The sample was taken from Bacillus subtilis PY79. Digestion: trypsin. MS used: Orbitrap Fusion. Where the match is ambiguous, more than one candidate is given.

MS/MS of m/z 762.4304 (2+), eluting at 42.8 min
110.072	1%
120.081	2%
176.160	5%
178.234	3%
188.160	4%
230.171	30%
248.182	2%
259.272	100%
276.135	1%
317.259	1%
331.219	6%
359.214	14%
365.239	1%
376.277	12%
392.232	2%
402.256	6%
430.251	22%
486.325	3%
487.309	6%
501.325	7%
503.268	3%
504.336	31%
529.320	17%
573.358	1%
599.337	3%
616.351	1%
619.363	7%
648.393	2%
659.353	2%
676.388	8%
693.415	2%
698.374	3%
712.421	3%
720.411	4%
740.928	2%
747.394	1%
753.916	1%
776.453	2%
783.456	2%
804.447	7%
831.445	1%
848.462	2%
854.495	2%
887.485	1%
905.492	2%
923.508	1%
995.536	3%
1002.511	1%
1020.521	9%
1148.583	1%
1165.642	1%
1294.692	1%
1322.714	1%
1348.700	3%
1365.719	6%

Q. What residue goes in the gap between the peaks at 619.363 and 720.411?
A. Observed difference: 101.048. Matching residue: threonine (T). Residue mass: 101.048.

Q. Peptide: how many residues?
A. Residue count: 9.

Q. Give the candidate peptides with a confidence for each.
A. [TMT6plex]-EAVFQTN[Deamidated]QK[TMT6plex]
Chance of being right: 0.99

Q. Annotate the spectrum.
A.
  376.28 y1
  504.34 y2
  619.36 y3
  720.41 y4
  848.46 y5
  995.54 y6
  1165.64 y8
  359.21 b1
  430.25 b2
  529.32 b3
  676.39 b4
  804.45 b5
  905.49 b6
  1020.52 b7
  1148.58 b8
  486.33 y2-H2O
  487.31 y2-NH3
  831.45 y5-NH3
  887.49 b6-H2O
  1002.51 b7-H2O
  331.22 a1
  402.26 a2
  501.33 a3
  648.39 a4
  776.45 a5
  753.92 precursor-NH3(2+)
  276.14 int(FQ)
  120.08 Imm-F
  230.17 tag ion

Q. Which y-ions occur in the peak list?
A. y1, y2, y3, y4, y5, y6 and y8.

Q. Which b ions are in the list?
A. b1, b2, b3, b4, b5, b6, b7 and b8.

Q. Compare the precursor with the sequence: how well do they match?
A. The computed m/z is 762.4271; the error is therefore +4.3 ppm.